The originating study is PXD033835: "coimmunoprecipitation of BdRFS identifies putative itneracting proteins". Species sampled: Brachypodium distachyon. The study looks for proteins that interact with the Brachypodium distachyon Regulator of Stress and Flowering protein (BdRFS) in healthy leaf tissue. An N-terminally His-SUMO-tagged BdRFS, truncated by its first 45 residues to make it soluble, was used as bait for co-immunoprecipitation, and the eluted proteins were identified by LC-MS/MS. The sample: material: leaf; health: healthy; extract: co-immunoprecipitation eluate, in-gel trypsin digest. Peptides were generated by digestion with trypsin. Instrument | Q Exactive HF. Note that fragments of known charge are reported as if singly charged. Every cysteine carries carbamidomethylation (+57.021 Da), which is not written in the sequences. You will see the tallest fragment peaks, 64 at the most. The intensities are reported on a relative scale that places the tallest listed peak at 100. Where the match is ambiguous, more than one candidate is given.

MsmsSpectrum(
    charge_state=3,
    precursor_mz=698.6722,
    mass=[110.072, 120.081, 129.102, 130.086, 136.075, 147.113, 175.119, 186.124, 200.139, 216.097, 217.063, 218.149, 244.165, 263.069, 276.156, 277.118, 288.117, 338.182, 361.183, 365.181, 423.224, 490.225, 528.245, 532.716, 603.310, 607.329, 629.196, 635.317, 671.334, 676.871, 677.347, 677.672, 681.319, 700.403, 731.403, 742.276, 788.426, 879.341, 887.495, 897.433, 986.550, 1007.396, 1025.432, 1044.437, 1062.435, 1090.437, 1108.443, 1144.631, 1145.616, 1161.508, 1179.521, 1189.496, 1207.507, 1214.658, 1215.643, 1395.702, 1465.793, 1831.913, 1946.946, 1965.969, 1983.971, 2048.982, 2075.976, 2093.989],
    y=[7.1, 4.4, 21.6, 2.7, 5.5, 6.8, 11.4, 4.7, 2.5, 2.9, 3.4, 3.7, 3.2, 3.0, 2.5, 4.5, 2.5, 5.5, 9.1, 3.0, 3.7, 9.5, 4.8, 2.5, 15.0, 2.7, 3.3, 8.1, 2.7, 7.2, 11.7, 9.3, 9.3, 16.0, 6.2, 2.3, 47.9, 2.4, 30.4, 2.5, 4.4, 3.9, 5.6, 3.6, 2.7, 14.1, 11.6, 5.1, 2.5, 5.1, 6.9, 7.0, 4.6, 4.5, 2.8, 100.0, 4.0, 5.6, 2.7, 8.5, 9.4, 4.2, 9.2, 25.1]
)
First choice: M[Oxidation]S[Formyl]GGDHIHAGTVVGKLEGER - medium, 65%; [Formyl]-M[Oxidation]SGGDHIHAGTVVGKLEGER - very low, 25%
Positional isomers that this scan does not fully resolve.
Neutral mass: 2092.995 Da
Assignments, assuming the first: y7 at 788.426, y8 at 887.495, prec at 2093.989, y5 at 603.310, b11-H2O at 1090.437, b11 at 1108.443, y1 at 175.119, y4 at 490.225, y3 at 361.183, y13^2 at 676.871, immonium H at 110.072, b12-H2O at 1189.496, a12 at 1179.521, y6 at 731.403, y18 at 1831.913, y11 at 1144.631, b12 at 1207.507, y9 at 986.550, y14 at 1465.793, b10 at 1007.396, b6 at 629.196, b2 at 263.069, y19 at 1946.946, b8 at 879.341, b7 at 742.276